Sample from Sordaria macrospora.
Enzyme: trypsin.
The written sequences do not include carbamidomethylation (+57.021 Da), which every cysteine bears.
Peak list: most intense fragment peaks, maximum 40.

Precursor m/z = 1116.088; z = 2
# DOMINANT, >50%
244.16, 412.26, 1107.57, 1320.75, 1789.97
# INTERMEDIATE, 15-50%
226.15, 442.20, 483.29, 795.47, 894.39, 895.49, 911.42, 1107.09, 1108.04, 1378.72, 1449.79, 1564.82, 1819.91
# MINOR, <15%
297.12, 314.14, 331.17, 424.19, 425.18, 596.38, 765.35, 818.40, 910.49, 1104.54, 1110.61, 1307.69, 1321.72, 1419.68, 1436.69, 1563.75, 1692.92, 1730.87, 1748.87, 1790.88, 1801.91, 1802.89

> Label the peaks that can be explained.
precursor-NH3++: 1107.57
y4: 412.26
y2: 244.16
y17: 1789.97
y13: 1320.75
precursor-H2O++: 1107.09
y5: 483.29
y15: 1564.82
y17++: 895.49
y2-H2O: 226.15
y14: 1449.79
b17: 1819.91
y8: 795.47
b8: 911.42
b8-NH3: 894.39
b4: 442.20
b17-NH3: 1802.89
b4-H2O: 424.19
b3: 314.14
b17-H2O: 1801.91
y11: 1110.61
b7-NH3: 765.35
b4-NH3: 425.18
b16: 1748.87
b13: 1436.69
y9: 910.49
y6: 596.38
b16-H2O: 1730.87
b3-NH3: 297.12
b15++: 818.40
b10-NH3: 1104.54
y16: 1692.92
b13-NH3: 1419.68

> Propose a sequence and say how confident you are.
#1 QANQPKDEPLSLDQALAPAPK, high

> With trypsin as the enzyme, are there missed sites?
It contains 1, located after K6.

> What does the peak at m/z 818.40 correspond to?
What appears at m/z 818.40 is b15++, namely the first 15 residues (QANQPKDEPLSLDQA), charge 2+.

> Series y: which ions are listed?
y2, y4, y5, y6, y8, y9, y11, y13, y14, y15, y16 and y17.

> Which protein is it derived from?
BTB domain-containing protein (SMACR_07310, A0A8S8ZHR1), residues 922 to 942.